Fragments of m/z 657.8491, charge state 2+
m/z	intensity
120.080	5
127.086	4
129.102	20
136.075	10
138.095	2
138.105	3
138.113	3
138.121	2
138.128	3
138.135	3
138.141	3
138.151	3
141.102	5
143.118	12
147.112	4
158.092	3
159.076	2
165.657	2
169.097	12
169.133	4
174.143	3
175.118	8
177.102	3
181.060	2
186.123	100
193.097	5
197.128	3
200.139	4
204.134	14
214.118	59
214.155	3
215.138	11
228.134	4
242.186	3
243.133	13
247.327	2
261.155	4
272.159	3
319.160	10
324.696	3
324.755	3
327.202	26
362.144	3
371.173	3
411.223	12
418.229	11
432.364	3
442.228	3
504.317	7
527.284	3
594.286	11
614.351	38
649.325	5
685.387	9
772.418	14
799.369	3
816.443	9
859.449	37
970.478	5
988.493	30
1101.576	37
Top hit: NVLESSAPVVDGK, very high, 99%
Modifications: none
Calculated monoisotopic mass: 1313.6827 Da
Mass error: +0.7 ppm
Intensity explained: 75%
Cleavages seen: 10 of 12
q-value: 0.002
Neutral mass: 1313.684 Da
Termini: one end was not made by the enzyme
Assignments:
186.123 a2+
214.118 b2+
614.351 y6+
859.449 y9+
1101.576 y11+
988.493 y10+
327.202 b3+
129.102 y1-H2O+
772.418 y8+
204.134 y2+
243.133 int. LE
169.097 int. AP
411.223 int. PVVD
215.138 int. LE-CO
418.229 y4+
319.160 y3+
685.387 y7+
141.102 int. AP-CO
970.478 y10-H2O+
147.112 y1+
169.133 int. PV-CO
197.128 int. PV
159.076 int. SA

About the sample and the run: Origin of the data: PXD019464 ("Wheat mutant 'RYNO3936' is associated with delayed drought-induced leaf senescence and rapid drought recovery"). Organism of origin: Triticum aestivum. Recorded for this sample: material: leaf. For digestion, trypsin was used. Recorded on Orbitrap Fusion.